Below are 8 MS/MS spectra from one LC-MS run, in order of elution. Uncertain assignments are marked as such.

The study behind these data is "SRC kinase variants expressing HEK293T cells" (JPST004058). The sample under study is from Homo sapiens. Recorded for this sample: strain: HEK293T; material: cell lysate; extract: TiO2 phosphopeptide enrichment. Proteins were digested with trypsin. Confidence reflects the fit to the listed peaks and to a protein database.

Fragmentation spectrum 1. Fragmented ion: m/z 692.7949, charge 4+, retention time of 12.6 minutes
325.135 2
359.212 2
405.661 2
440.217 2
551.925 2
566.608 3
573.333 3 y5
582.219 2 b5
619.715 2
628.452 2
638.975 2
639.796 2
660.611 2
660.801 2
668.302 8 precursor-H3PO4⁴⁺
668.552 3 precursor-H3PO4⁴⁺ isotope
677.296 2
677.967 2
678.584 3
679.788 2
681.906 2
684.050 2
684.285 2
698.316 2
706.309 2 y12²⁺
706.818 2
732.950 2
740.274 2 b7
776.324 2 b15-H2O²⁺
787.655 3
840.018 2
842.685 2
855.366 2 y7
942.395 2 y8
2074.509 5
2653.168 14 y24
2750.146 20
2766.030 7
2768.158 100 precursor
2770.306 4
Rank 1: DHAEEGTSEDGTKPDEKSS(+79.97)DQGLQK 80%; DHAEEGTSEDGTKPDEKS(+79.97)SDQGLQK 10%
Positional isomers that this scan does not fully resolve.

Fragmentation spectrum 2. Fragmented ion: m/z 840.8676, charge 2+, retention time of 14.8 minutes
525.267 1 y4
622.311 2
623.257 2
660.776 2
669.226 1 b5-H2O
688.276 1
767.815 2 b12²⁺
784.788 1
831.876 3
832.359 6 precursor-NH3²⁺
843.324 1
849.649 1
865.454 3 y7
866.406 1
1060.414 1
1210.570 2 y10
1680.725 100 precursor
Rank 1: LY(+79.97)NSEESRPYTNK 90%

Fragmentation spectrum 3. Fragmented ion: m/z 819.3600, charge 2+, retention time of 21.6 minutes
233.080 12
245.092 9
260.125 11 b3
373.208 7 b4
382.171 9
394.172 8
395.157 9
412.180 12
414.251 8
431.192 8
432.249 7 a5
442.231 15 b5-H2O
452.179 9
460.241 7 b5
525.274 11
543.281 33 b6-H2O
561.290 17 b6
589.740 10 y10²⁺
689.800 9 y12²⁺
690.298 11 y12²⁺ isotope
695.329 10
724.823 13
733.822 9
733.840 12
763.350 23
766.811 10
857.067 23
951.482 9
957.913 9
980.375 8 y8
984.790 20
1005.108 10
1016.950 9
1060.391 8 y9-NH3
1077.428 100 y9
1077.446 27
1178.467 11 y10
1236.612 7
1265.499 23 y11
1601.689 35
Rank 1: ATSISTPSDSY(+79.97)SSVR 85%

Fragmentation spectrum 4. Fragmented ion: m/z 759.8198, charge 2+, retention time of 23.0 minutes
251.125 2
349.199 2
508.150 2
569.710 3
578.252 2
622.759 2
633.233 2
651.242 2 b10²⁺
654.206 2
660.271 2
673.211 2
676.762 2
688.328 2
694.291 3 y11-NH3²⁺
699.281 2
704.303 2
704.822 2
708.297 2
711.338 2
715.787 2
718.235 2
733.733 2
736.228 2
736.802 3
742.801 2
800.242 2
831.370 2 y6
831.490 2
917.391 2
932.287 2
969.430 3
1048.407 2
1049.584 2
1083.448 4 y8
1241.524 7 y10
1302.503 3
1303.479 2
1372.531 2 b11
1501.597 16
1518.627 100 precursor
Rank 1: NYSADHY(+79.97)LQEAK 90%

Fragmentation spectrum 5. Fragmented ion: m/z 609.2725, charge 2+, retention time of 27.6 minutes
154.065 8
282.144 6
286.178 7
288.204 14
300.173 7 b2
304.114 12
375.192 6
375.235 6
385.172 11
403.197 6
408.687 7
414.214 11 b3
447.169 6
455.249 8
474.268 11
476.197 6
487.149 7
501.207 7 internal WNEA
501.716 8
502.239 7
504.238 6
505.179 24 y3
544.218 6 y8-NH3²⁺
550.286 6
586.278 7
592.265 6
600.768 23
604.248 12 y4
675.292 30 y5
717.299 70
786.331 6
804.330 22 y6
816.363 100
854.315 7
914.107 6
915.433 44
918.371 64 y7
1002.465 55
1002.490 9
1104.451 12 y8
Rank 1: IWNEAVSY(+79.97)R 99%

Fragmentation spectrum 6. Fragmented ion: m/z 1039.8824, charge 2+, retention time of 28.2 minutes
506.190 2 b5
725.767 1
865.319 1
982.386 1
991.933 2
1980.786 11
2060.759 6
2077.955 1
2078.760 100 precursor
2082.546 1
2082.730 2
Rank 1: MADTSSMDEDFESDY(+79.97)KK 25%; MADTSSMDEDFES(+79.97)DYKK 20%; MADTSS(+79.97)MDEDFESDYKK 10%
Positional isomers that this scan does not fully resolve.

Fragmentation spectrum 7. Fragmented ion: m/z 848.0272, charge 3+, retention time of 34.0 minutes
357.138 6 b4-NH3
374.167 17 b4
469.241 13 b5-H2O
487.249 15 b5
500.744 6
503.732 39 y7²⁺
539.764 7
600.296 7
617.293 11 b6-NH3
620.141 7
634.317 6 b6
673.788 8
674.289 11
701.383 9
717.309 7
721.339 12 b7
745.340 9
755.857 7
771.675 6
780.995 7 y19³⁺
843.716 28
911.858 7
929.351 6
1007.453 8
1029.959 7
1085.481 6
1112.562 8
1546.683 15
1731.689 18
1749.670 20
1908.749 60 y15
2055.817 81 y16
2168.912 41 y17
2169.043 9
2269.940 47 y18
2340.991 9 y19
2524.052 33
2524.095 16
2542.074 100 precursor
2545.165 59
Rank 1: NSATLFSASDY(+79.97)EVAPPEY(+79.97)HRK 90%

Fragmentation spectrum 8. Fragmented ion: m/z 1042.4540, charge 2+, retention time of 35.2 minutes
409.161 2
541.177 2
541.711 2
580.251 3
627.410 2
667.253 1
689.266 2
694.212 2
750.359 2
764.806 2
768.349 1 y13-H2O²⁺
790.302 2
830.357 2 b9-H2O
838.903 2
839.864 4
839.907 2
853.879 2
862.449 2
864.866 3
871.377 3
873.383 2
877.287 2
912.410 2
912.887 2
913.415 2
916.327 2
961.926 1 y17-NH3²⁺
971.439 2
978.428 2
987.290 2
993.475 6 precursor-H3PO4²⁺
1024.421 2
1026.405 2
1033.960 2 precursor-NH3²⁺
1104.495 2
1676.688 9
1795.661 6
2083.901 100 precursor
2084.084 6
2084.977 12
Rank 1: GSDALSETSSVS(+79.97)HIEDLEK 20%; GSDALSETS(+79.97)SVSHIEDLEK 10%; GSDALSETSS(+79.97)VSHIEDLEK 10%; GS(+79.97)DALSETSSVSHIEDLEK 5%
Positional isomers that this scan does not fully resolve.